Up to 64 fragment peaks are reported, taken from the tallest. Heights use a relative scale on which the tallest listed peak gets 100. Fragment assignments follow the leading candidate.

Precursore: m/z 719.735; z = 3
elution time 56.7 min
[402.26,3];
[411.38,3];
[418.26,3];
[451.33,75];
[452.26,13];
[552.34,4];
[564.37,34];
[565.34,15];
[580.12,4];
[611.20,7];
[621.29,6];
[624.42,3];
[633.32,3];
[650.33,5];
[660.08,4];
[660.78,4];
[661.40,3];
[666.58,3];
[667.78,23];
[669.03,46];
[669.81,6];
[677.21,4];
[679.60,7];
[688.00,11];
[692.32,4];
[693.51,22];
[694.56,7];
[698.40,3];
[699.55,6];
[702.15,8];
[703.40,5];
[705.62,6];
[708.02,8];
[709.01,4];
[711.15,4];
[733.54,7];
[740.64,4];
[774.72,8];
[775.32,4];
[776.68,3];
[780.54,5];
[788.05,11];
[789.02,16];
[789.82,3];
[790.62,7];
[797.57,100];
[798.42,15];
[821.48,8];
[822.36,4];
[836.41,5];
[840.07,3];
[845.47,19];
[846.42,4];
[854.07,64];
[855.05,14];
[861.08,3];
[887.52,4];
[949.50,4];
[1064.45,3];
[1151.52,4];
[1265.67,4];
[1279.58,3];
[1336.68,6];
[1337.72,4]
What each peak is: b1 418.26, y1 451.33, y1 M+1 452.26, y2 564.37, y2 M+1 565.34, b9 2+ 633.32, b10 2+ 669.03, y3 693.51, y3 M+1 694.56, b4 733.54, b12 2+ 797.57, y4 821.48, y4 M+1 822.36, b13 2+ 854.07, b6 949.50, b8 1151.52, b9 1265.67, b10 1336.68
Leading candidate: [TMTpro]-ILTTSEDSNAQEIK[TMTpro] [firm]
Formula: C80[13C]14H159N19[15N]4O33
Taxon: Homo sapiens
Order not fixed by the main ion series: L2-T4, S5-E6, D7-S8

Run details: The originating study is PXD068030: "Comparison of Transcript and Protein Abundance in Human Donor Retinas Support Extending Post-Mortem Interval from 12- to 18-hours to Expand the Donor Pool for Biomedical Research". Taxon: Homo sapiens. Retina punches were lysed in SDS/TEAB by bead beating and sonication, then S-Trap trypsin digested and TMTpro 16-plex labelled. The mixture was split into 20 online high-pH fractions, then run on low-pH 140-min RP LC on an Orbitrap Eclipse with SPS-MS3. The peptides result from digestion with trypsin. The spectra come from Orbitrap Eclipse, and fragmentation was by CID. Low-resolution MS/MS; allow 0.5 m/z on fragment masses.